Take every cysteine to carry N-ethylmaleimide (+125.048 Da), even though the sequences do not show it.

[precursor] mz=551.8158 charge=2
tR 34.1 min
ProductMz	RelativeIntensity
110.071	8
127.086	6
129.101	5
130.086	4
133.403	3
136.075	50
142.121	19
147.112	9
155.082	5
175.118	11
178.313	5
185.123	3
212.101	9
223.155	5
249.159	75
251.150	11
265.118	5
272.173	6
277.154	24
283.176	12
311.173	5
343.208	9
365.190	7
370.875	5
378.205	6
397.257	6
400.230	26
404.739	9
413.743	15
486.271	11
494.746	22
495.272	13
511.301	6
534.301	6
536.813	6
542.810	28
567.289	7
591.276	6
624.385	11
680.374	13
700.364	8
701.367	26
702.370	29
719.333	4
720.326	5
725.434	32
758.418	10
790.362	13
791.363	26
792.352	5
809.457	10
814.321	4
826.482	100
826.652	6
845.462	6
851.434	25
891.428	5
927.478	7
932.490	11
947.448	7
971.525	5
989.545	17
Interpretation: LYTTLNHIK
How sure: 95%
Not ruled out: LYTTLNHLK - 5%
Mass alone cannot separate the I and L versions.
PTMs: none | Share of listed intensity explained: 55% | Cleavages seen: 7 of 8 | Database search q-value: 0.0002 | Residues the ladder does not order: H7-I8
Peak labels (first sequence):
* 826.482 = y7
* 249.159 = a2
* 136.075 = immonium Y
* 725.434 = y6
* 542.810 = parent-H2O²⁺
* 277.154 = b2
* 989.545 = y8
* 413.743 = y7²⁺
* 495.272 = y8²⁺
* 251.150 = int(HI)
* 486.271 = y8-H2O²⁺
* 624.385 = y5
* 809.457 = y7-NH3
* 404.739 = y7-H2O²⁺
* 147.112 = y1
* 110.071 = immonium H
* 397.257 = y3
* 511.301 = y4
* 378.205 = b3
* 971.525 = y8-H2O
* 265.118 = int(YT)
* 223.155 = int(HI-CO)
* 129.101 = y1-H2O
* 130.086 = y1-NH3

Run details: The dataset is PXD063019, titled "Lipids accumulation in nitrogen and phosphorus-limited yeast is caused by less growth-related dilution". Organisms in this study: Yarrowia lipolytica and Rhodotorula toruloides. Recorded for this sample: strain: IFO0880; material: cells; method: label-free data-dependent acquisition, Orbitrap Fusion Lumos. The proteins underwent trypsin digestion. The peptide ions were fragmented by HCD.